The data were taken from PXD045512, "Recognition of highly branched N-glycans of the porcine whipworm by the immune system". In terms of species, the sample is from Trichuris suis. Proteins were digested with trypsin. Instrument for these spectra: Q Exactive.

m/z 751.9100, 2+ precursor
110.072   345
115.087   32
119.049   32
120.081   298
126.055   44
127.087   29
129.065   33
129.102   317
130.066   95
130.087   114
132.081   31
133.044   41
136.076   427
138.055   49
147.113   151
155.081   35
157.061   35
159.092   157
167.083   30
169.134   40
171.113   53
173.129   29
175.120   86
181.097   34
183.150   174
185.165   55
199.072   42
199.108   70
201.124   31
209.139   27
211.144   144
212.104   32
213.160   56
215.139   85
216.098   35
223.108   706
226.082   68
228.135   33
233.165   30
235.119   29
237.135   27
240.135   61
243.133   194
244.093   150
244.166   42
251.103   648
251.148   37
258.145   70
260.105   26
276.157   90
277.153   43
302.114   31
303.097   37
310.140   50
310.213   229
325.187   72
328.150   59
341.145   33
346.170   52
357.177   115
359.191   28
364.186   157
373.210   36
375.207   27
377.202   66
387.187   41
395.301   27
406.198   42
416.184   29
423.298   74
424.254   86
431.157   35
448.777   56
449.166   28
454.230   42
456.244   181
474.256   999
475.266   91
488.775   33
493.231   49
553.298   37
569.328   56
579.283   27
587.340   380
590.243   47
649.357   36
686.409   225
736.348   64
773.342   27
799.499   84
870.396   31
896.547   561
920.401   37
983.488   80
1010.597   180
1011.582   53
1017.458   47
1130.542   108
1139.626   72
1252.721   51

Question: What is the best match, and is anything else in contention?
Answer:
* SYLENPIVLPTEK, probability 0.99

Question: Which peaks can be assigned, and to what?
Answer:
y1-H2O 129.10
y1-NH3 130.09
imm Y 136.08
y1 147.11
PT-CO internal 171.11
PT-H2O internal 181.10
PI-CO internal 183.15
IV-CO internal 185.17
PT internal 199.11
PI internal 211.14
NP internal 212.10
IV internal 213.16
LE-CO internal 215.14
EN-CO internal 216.10
a2 223.11
EN-H2O internal 226.08
LE internal 243.13
EN internal 244.09
b2 251.10
y2-H2O 258.15
y2 276.16
YL internal 277.15
PTE-H2O internal 310.14
PIV internal 310.21
NPI internal 325.19
PTE internal 328.15
ENP internal 341.15
LEN internal 357.18
y3-H2O 359.19
b3 364.19
y3 377.20
YLE internal 406.20
PIVL internal 423.30
NPIV internal 424.25
y8++ 448.78
LENP internal 454.23
y4-H2O 456.24
y4 474.26
b4 493.23
y5-H2O 569.33
y5 587.34
b5-NH3 590.24
y6 686.41
y7 799.50
y8 896.55
y9 1010.60
y10 1139.63
y11 1252.72